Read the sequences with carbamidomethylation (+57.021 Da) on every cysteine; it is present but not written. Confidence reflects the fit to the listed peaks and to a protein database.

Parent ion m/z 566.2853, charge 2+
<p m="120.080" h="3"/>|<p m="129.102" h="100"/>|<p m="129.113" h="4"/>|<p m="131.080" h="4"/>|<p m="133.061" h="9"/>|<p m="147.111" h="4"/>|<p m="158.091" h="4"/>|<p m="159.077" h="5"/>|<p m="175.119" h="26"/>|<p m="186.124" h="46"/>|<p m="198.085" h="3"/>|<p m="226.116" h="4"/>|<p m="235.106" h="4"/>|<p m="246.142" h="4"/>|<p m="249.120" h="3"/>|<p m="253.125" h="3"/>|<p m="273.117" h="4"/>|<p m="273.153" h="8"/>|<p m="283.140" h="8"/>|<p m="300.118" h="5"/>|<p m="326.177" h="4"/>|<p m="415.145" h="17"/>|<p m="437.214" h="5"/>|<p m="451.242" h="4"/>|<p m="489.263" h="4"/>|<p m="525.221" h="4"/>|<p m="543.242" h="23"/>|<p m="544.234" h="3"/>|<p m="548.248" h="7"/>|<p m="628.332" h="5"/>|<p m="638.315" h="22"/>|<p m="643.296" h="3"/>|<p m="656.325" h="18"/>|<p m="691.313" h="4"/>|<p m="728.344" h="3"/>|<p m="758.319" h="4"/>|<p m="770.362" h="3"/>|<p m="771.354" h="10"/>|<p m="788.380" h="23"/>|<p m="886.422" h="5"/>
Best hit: ASGKPSDDKLN (very high)
PTMs: none
Elemental formula: C46H78N14O19
Calculated mass: 1130.5568 Da
Bond coverage: 7 of 10
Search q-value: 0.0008
From protein: Protein-glutamine gamma-glutamyltransferase 4 (Tgm4, Q8BZH1)
Precursor neutral mass: 1130.556 Da
Order not shown by the fragments: A1-S2, G3-K4, S6-D7
Labelled peaks: 788.380 is y7 | 656.325 is internal-PSDDKL | 415.145 is internal-PSDD | 771.354 is y7-NH3 | 133.061 is y1 | 273.153 is internal-SGK | 159.077 is b2 | 300.118 is internal-PSD | 886.422 is b9 | 131.080 is a2 | 246.142 is y2 | 326.177 is b4-H2O | 758.319 is b8 | 489.263 is y4 | 691.313 is y6 | 643.296 is b7 | 770.362 is y7-H2O | 198.085 is b3-H2O

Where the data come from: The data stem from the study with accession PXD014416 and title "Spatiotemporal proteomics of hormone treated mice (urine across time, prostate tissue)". The origin of the sample is Mus musculus. Experimental condition: material: prostate; treatment: untreated; time: 8 weeks. Enzyme used for proteolysis: trypsin. The spectra come from Q Exactive, and fragmentation was by HCD.